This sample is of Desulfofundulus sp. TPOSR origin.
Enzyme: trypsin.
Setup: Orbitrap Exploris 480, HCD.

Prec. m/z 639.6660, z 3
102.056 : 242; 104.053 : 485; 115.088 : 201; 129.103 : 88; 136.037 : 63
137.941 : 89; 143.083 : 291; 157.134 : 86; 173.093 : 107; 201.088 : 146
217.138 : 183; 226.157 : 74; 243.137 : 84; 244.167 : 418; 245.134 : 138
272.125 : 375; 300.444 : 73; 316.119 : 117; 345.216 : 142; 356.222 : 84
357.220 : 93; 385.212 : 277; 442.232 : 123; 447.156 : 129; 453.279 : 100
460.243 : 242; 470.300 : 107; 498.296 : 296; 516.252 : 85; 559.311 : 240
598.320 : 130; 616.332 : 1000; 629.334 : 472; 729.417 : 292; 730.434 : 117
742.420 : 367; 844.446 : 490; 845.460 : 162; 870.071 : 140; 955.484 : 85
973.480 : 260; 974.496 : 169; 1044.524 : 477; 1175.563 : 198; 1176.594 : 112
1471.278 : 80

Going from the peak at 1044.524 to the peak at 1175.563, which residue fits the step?
The spacing of 131.039 matches methionine (M), whose residue mass is 131.040.

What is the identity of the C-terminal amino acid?
It is lysine (K).

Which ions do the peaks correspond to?
- 244.167: y2 +PK
- 345.216: y3 +T
- 460.243: y4 +D
- 559.311: y5 +V
- 616.332: y6 +G
- 729.417: y7 +L
- 844.446: y8 +D
- 973.480: y9 +E
- 1044.524: y10 +A
- 1175.563: y11 +M
- 143.083: b2 +AA
- 272.125: b3 +E
- 385.212: b4 +L
- 498.296: b5 +L
- 629.334: b6 +M
- 742.420: b7 +L
- 129.103: y1-H2O
- 226.157: y2-H2O
- 442.232: y4-H2O
- 598.320: y6-H2O
- 955.484: y9-H2O
- 115.088: a2
- 470.300: a5
- 173.093: int(AE-CO)
- 201.088: int(AE)
- 217.138: int(LM-CO)
- 243.137: int(EL)
- 245.134: int(LM)
- 356.222: int(ELL)
- 447.156: int(MAED)
- 102.056: imm. E
- 104.053: imm. M

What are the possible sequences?
AAELLMLMAEDLGVDTPK
Confidence: 0.99

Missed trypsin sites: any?
Missed cleavages: none.

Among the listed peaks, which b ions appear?
b2, b3, b4, b5, b6 and b7.

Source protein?
Carbon monoxide dehydrogenase (cooS, A0A6N7IVE0, Desulfofundulus thermobenzoicus), residues 557 to 574; number of other genes with the same peptide: 1.